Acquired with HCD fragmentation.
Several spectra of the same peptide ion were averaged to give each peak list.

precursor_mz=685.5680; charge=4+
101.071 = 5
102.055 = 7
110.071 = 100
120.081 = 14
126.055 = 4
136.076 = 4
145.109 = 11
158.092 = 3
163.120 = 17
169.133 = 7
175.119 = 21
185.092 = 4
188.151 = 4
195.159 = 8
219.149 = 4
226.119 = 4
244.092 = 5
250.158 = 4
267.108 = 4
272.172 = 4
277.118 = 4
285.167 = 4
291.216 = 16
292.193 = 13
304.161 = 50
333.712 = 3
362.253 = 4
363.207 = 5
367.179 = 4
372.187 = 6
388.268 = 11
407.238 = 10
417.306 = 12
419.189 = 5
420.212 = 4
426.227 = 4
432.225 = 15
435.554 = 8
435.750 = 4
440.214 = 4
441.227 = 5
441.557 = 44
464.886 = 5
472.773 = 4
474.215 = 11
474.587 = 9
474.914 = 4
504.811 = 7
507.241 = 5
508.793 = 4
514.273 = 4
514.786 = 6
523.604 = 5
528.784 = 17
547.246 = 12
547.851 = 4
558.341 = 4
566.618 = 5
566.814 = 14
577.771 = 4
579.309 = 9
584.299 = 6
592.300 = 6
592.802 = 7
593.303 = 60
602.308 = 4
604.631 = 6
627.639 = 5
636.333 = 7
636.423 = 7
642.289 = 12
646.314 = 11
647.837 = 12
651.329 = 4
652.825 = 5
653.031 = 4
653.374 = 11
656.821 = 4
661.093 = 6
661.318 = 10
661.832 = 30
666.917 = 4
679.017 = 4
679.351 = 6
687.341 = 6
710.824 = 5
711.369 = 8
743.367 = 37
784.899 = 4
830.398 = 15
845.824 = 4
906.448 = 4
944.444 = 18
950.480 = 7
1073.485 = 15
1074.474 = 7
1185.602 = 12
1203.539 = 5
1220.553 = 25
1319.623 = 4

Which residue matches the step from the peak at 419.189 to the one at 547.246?
Subtraction gives 128.057, which matches the residue mass of glutamine (Q) (128.059).

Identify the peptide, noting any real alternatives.
(itraq4)-K(itraq4)PS(ph)TEGGEEHVFENSPVQDER
Estimated confidence: 0.95
Alternatives: (itraq4)-K(itraq4)PST(ph)EGGEEHVFENSPVQDER (0.05)
The doubt is over which residue is modified.

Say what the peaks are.
y1 175.119; y2 304.161; y3 419.189; y4 547.246; y5 646.314; y6 743.367; y6(2+) 372.187; y7 830.398; y8 944.444; y9 1073.485; y10 1220.553; y11 1319.623; b1 417.306; b8(2+) 577.771; b9(2+) 642.289; b10(2+) 710.824; b10(3+) 474.215; b11(3+) 507.241; y1-NH3 158.092; b3-H3PO4(2+) 292.193; b5-H3PO4(2+) 407.238; b6-H3PO4(2+) 435.750; b8-H3PO4(2+) 528.784; b9-H3PO4 1185.602; b9-H3PO4(2+) 593.303; b10-H3PO4(2+) 661.832; b11-H3PO4(2+) 711.369; b12-H3PO4(2+) 784.899; b14-H3PO4(2+) 906.448; internal-SP 185.092; internal-EN 244.092; internal-EH 267.108; internal-FE 277.118; internal-PVQD 440.214; imm. Q 101.071; imm. E 102.055; imm. H 110.071; imm. F 120.081; intact tag 145.109; y9+i 1074.474

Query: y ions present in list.
y1, y2, y3, y4, y5, y6, y7, y8, y9, y10 and y11.